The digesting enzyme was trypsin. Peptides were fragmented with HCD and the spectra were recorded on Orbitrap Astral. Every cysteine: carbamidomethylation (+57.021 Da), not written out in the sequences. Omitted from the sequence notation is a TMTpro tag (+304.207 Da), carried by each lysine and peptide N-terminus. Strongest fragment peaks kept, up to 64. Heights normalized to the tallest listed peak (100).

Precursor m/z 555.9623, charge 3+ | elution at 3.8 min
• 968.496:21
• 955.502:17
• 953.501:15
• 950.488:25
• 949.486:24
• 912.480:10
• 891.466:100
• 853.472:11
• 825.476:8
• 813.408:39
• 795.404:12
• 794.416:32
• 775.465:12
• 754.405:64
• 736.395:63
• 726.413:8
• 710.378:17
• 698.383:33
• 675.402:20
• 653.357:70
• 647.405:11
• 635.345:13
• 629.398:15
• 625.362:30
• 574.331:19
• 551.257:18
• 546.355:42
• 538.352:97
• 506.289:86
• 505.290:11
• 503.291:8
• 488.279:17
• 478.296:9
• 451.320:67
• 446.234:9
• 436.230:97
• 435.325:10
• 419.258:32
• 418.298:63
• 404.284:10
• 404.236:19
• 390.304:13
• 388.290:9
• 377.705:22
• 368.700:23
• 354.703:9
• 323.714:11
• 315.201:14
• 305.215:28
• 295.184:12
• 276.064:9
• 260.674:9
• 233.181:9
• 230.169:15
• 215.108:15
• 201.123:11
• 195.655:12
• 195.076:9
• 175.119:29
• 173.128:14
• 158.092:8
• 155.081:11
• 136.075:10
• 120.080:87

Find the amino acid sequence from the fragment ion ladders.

The precursor at m/z 555.9623, charge 3+, has a neutral mass of 1664.865 Da.

y ladder, read from the C-terminal end, beginning with water plus a proton (19.018):
y1 451.320: +432.302 = K(+304.21)
y2 538.352: +87.032 = S
y3 698.383: +160.031 = C(+57.02)
y4 813.408: +115.025 = D
y5 912.480: +99.072 = V
Subtracting the last y ion from MH+: 753.39 = an open gap

From a start of one proton (1.007), the b ions read from the N-terminal end:
b1 419.258: +418.251 = N with the terminal +304.21
b2 506.289: +87.031 = S
b3 653.357: +147.068 = F
b4 754.405: +101.048 = T
b5 853.472: +99.067 = V
b6 968.496: +115.024 = D
What remains between the final b ion and the whole peptide (MH+, less water)? 679.37 = an open gap

matched_peptide = NSFTVDCSK; calculated_mass = 1664.869 Da.

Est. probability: 99%
Ion assignments:
- y2, 538.352
- immonium F, 120.080
- b2, 506.289
- b3, 653.357
- y1, 451.320
- b4, 754.405
- b4-H2O, 736.395
- y4, 813.408
- y3, 698.383
- b1, 419.258
- a3, 625.362
- cleaved tag, 305.215
- b6-H2O, 950.488
- b6, 968.496
- b2-H2O, 488.279
- int(TV-CO), 173.128
- b3-H2O, 635.345
- y4-H2O, 795.404
- b5, 853.472
- int(TV), 201.123
- y5, 912.480
- int(DC), 276.064
- a2, 478.296
- y2-H2O++, 260.674
- a4, 726.413
- a5, 825.476
Likely interfering peptide: IQTQPGYANTLR/3 at m/z 555.98, with y1 175.119, y4 503.291, b2 546.355, y5 574.331, b3 647.405, b4 775.465, y7 794.416, y8 891.466